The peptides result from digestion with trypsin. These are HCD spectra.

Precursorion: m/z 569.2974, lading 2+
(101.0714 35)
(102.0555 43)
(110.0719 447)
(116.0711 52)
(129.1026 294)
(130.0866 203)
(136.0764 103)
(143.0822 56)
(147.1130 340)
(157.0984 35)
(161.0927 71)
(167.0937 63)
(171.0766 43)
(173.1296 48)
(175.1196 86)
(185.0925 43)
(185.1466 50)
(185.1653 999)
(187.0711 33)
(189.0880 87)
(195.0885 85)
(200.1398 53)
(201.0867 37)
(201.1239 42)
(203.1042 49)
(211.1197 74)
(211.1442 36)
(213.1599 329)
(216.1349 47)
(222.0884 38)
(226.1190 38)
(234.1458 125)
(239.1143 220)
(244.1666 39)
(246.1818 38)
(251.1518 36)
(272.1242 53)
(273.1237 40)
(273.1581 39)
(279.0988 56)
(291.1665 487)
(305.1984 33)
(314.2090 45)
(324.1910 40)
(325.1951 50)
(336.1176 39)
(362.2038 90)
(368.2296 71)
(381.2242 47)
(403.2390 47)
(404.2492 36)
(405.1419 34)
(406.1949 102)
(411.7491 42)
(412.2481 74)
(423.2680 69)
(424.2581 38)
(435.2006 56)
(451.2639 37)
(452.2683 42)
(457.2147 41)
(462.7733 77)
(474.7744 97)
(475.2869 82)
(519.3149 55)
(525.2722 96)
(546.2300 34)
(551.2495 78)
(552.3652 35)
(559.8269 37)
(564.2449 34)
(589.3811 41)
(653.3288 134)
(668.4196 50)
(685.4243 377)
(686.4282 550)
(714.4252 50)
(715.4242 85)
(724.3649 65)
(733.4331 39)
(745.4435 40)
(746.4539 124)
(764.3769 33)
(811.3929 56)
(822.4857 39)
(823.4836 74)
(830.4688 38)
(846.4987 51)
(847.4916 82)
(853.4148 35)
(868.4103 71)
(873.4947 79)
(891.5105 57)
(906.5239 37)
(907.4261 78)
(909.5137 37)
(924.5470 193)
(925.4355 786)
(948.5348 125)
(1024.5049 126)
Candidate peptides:
1. IVGGSAGAYAGSK 99%
Modified residues: none | Elemental formula: C49H80N14O17 | Observed mass: 1136.580 Da
Annotated peaks: y1-H2O 129.1026, y1-NH3 130.0866, Imm-Y 136.0764, y1 147.1130, int(VG) 157.0984, a2 185.1653, b2 213.1599, y2-H2O 216.1349, y2 234.1458, y3-H2O 273.1581, y3 291.1665, y4 362.2038, y9++ 406.1949, y5 525.2722, y7 653.3288, y8 724.3649, y9 811.3929, y10 868.4103, y11-H2O 907.4261, y11 925.4355, y12 1024.5049